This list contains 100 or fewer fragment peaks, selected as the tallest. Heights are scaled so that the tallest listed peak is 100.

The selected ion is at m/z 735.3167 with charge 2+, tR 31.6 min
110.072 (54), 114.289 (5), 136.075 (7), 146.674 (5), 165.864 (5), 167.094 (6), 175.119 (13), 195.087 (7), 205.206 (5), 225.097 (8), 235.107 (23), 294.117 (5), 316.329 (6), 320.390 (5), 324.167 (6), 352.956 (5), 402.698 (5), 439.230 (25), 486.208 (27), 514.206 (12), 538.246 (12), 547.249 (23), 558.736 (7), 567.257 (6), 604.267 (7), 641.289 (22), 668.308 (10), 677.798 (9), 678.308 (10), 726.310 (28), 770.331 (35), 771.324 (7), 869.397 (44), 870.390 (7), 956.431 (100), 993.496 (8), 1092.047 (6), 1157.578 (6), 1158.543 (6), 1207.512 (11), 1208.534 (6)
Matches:
  DFGGHSVESDTYR (0.99)
Mods: none
Molecular formula: C62H88N18O24
Calculated monoisotopic mass: 1468.6219 Da
Error: -2.1 ppm
Matched intensity: 77%
Interpreted peaks: [(110.072, "immonium H"), (136.075, "immonium Y"), (167.094, "int GH-28"), (175.119, "y1"), (195.087, "int GH"), (225.097, "int HS"), (235.107, "a2"), (324.167, "int HSV"), (439.230, "y3"), (486.208, "a5"), (514.206, "b5"), (538.246, "y9-18^2+"), (547.249, "y9^2+"), (604.267, "y11^2+"), (641.289, "y5"), (677.798, "y12^2+"), (726.310, "p-18^2+"), (770.331, "y6"), (869.397, "y7"), (956.431, "y8")]

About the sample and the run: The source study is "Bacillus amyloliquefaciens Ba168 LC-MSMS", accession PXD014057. organism=Bacillus amyloliquefaciens. Sample details: strain: Ba168 (CGMCC 6462); material: culture supernatant proteins; medium: inorganic nitrogen medium (glucose, ammonium sulfate); time: 72 h; extract: ammonium sulfate precipitate, tryptic digest. The enzyme used for digestion was trypsin. Measured on Q Exactive.